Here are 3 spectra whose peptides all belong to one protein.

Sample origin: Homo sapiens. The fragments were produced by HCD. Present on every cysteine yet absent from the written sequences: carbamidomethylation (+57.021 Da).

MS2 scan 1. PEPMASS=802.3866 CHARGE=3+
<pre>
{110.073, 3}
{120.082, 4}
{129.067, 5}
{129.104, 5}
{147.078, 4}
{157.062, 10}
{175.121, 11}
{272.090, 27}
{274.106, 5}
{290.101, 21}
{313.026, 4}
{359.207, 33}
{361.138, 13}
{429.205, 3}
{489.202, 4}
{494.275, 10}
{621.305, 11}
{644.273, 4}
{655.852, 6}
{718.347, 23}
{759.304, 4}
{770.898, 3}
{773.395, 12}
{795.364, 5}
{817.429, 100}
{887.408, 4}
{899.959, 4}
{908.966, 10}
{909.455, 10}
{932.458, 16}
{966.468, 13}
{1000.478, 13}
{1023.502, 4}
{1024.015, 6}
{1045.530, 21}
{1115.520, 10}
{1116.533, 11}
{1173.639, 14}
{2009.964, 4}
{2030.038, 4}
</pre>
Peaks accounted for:
  175.121 y1 +R
  359.207 y3 +SP
  621.305 y5 +FD
  817.429 y7 +PV
  932.458 y8 +D
  1173.639 y10 +KL
  655.852 y11^2 +H
  770.898 y13^2 +TE
  290.101 b3 +SSD
  361.138 b4 +A
  966.468 b17^2
  157.062 b2-H2O
  272.090 b3-H2O
  147.078 a2
  274.106 internal SDA
  494.275 internal HKLD
  110.073 H immonium
  120.082 F immonium
Sequence: SSDALDFETEHKLDPVFDSPR [99%]

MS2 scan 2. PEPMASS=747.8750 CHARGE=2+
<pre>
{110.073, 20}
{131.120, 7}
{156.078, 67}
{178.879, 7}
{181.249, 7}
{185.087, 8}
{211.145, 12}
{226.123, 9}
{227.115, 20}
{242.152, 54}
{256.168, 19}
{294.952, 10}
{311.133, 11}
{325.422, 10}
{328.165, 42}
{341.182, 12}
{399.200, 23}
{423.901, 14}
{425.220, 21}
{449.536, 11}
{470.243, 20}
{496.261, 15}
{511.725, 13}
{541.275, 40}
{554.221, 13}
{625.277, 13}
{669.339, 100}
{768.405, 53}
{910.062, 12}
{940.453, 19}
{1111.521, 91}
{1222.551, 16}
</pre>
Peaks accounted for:
  156.078 y1 +H
  227.115 y2 +A
  328.165 y3 +T
  399.200 y4 +A
  470.243 y5 +A
  541.275 y6 +A
  669.339 y8 +GA
  768.405 y9 +V
  940.453 y11 +GD
  1111.521 y13 +GN
  256.168 b3 +AAI
  1222.551 y14-NH3
  242.152 internal IQ
  110.073 H immonium
Sequence: AAIQGNGDVGAAAATAH [99%]

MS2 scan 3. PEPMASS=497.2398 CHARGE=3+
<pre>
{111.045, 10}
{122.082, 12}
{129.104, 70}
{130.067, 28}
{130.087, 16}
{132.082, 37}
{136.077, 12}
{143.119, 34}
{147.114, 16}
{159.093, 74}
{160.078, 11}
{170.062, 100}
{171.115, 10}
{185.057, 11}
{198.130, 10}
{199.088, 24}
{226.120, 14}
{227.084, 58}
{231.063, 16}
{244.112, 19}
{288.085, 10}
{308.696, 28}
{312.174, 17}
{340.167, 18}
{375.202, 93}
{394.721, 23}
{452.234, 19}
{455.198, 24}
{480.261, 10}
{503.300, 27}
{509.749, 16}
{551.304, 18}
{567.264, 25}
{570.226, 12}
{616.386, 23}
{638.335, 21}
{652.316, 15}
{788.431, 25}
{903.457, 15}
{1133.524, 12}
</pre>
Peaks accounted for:
  147.114 y1 +K
  375.202 y4 +GGN
  503.300 y5 +K
  616.386 y6 +L
  308.696 y6^2
  788.431 y8 +GD
  394.721 y8^2
  903.457 y9 +D
  452.234 y9^2
  509.749 y10^2 +D
  1133.524 y11 +D
  567.264 y11^2
  652.316 y13^2 +GL
  244.112 b2 +WG
  129.104 y1-H2O
  130.087 y1-NH3
  143.119 internal GL-CO
  171.115 internal GL
  231.063 internal DD
  288.085 internal DDG
  159.093 W immonium
Sequence: WGLDDDGDLKGGNK [99%]

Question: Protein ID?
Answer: SUN domain-containing protein 1 (SUN1, O94901).

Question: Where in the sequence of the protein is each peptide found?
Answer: SSDALDFETEHKLDPVFDSPR (30-50), WGLDDDGDLKGGNK (150-163), AAIQGNGDVGAAAATAH (164-180).

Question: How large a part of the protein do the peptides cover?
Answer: Covered residues: 52/785 (7%).